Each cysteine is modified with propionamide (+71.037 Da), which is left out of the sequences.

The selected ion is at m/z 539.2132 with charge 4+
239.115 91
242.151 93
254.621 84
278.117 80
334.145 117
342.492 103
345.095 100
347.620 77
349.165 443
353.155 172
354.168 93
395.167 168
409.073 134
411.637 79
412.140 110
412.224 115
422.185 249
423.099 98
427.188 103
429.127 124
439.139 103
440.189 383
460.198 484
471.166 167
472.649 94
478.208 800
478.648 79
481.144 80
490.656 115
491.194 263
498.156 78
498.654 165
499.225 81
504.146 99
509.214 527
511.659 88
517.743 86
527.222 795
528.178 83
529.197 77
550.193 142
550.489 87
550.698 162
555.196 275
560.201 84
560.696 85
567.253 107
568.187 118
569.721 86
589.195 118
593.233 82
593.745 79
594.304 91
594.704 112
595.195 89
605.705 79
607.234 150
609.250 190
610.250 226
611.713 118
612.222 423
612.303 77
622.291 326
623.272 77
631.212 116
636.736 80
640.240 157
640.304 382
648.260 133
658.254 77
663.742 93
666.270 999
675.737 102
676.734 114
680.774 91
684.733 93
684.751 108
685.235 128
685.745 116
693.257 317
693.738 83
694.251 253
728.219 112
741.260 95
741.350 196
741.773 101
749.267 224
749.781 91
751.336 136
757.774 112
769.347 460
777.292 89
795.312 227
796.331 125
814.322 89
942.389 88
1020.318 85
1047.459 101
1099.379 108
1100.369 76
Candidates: unidentified

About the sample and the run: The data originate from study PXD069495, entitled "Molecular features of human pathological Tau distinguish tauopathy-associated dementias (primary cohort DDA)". Organism(s): Homo sapiens. The sample: material: cerebral cortex; clinical group: Alzheimer disease; extract: sarkosyl-insoluble fraction. Proteolytic enzyme: trypsin. Data were collected on timsTOF Pro.